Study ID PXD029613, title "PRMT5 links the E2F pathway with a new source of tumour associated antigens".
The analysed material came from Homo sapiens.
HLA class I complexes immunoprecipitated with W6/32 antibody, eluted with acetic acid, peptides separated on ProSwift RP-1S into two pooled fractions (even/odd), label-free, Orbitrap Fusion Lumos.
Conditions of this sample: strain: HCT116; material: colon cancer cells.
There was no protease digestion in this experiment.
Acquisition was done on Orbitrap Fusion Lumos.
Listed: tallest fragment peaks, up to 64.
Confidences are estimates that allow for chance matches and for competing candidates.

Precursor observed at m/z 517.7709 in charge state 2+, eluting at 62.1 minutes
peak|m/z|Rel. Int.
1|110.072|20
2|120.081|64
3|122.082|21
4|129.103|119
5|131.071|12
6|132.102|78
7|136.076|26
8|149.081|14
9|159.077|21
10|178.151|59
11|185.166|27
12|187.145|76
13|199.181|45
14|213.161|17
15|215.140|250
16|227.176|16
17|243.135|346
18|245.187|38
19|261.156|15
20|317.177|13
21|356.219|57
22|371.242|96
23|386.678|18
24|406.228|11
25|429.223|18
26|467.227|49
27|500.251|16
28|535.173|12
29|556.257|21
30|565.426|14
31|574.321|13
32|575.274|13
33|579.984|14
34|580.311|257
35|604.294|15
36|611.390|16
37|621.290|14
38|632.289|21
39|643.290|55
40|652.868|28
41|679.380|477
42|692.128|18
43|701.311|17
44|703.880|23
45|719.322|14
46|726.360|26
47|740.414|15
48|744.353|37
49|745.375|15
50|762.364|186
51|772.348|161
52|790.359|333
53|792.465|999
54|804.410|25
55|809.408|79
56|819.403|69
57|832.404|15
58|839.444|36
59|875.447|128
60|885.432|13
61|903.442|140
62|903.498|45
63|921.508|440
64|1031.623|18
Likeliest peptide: ASLM(ox)HSFIL (confidence 0.99)
Error: +0.6 ppm
Bonds covered: 5 of 8
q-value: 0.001
Source protein: Dynein light chain roadblock-type 1 (DYNLRB1, Q9NP97)
Protein positions: 43-51
Precursor neutral mass: 1033.527 Da
Fragment assignments: 110.072 = immonium H, 120.081 = immonium F, 132.102 = y1, 159.077 = b2, 227.176 = y2-H2O, 245.187 = y2, 386.678 = b7-H2O 2+, 556.257 = b5, 643.290 = b6, 726.360 = b7-CH4SO, 745.375 = y6-H2O, 762.364 = a7, 772.348 = b7-H2O, 790.359 = b7, 839.444 = b8-CH4SO, 875.447 = a8, 885.432 = b8-H2O, 903.442 = b8